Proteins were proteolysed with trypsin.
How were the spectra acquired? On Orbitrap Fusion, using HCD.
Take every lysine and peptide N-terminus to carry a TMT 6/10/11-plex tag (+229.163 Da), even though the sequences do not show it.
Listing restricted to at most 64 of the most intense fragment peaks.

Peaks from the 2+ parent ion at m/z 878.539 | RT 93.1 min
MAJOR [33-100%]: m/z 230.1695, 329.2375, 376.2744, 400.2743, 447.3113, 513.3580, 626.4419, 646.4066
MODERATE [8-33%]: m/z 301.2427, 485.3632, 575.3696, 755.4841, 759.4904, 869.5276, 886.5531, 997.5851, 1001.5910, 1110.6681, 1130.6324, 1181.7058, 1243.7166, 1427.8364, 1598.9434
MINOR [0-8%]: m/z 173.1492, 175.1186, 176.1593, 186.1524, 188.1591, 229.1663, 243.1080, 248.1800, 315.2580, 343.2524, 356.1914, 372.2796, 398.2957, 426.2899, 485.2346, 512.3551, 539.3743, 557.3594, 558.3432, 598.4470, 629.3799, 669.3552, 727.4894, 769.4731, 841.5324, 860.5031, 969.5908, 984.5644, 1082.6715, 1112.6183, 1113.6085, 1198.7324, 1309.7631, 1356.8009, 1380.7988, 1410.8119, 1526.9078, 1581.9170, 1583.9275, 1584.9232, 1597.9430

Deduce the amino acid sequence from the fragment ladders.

The 2+ precursor ion, m/z 878.539, has neutral mass 1755.063 Da.

y series (read from the C-terminus; start 19.018, water plus a proton):
y1 376.2744: +357.2566 = K(+229.16)
y2 447.3113: +71.0369 = A
y3 575.3696: +128.0583 = Q
y4 646.4066: +71.0370 = A
y5 759.4904: +113.0838 = L/I
y7 1001.5910: +242.1006 = a gap that fits N + Q (order open)
y8 1130.6324: +129.0414 = E
y9 1243.7166: +113.0842 = L/I
y10 1356.8009: +113.0843 = L/I
y11 1427.8364: +71.0355 = A
Whole peptide (MH+) minus the last y ion: 328.23 = V with the terminal +229.16

b series (read from the N-terminus; start 1.007, a proton):
b1 329.2375: +328.2302 = V with the terminal +229.16
b2 400.2743: +71.0368 = A
b3 513.3580: +113.0837 = L/I
b4 626.4419: +113.0839 = L/I
b5 755.4841: +129.0422 = E
b6 869.5276: +114.0435 = N
b7 997.5851: +128.0575 = Q
b8 1110.6681: +113.0830 = L/I
b9 1181.7058: +71.0377 = A
b10 1309.7631: +128.0573 = Q
b11 1380.7988: +71.0357 = A
Spacing between the final b ion and MH+ minus water: 357.26 = K(+229.16)

Assigned peptide VALLENQLAQAK, theoretical mass 1755.066 Da. The steps do not tell L from I, so the letters chosen there are not shown by the ladders.

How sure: firm, 99%
Ions assigned:
  230.1695 cleaved tag
  243.1080 int. NQ
  301.2427 a(1)
  329.2375 b(1)
  356.1914 int. NQL
  372.2796 a(2)
  376.2744 y(1)
  400.2743 b(2)
  447.3113 y(2)
  485.2346 int. LENQ
  485.3632 a(3)
  513.3580 b(3)
  557.3594 y(3)-H2O
  558.3432 y(3)-NH3
  575.3696 y(3)
  598.4470 a(4)
  626.4419 b(4)
  629.3799 y(4)-NH3
  646.4066 y(4)
  727.4894 a(5)
  755.4841 b(5)
  759.4904 y(5)
  841.5324 a(6)
  869.5276 b(6)
  969.5908 a(7)
  984.5644 y(7)-NH3
  997.5851 b(7)
  1001.5910 y(7)
  1082.6715 a(8)
  1110.6681 b(8)
  1112.6183 y(8)-H2O
  1113.6085 y(8)-NH3
  1130.6324 y(8)
  1181.7058 b(9)
  1243.7166 y(9)
  1309.7631 b(10)
  1356.8009 y(10)
  1380.7988 b(11)
  1410.8119 y(11)-NH3
  1427.8364 y(11)